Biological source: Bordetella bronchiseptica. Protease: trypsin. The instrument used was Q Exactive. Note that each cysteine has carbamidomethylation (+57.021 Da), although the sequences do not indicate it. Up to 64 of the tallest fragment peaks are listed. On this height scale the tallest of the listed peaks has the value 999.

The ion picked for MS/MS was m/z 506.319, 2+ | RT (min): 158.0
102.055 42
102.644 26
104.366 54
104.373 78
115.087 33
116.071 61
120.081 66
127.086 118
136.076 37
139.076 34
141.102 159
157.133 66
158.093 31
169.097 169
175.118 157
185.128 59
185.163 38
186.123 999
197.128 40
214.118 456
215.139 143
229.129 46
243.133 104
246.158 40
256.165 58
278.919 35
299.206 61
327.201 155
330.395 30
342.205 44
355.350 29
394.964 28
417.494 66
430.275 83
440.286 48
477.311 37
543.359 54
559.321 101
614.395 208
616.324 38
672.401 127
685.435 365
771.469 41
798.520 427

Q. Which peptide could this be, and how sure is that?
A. NVIAAALLAR
Estimated confidence: 0.98

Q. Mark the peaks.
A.
157.133,int(IA-CO)
158.093,y1-NH3+
175.118,y1+
185.128,int(IA)
186.123,a2+
214.118,b2+
229.129,y2-NH3+
246.158,y2+
256.165,int(IAA)
299.206,a3+
327.201,b3+
543.359,y5+
614.395,y6+
685.435,y7+
798.520,y8+

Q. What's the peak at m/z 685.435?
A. The ion y7+ accounts for m/z 685.435: the last 7 residues (AAALLAR), charge 1+.

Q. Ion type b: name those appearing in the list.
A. b2 and b3.

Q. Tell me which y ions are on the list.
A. y1, y2, y5, y6, y7 and y8.

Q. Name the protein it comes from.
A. aconitate hydratase (acnD, A0ABR4RIT8), residues 414 to 423.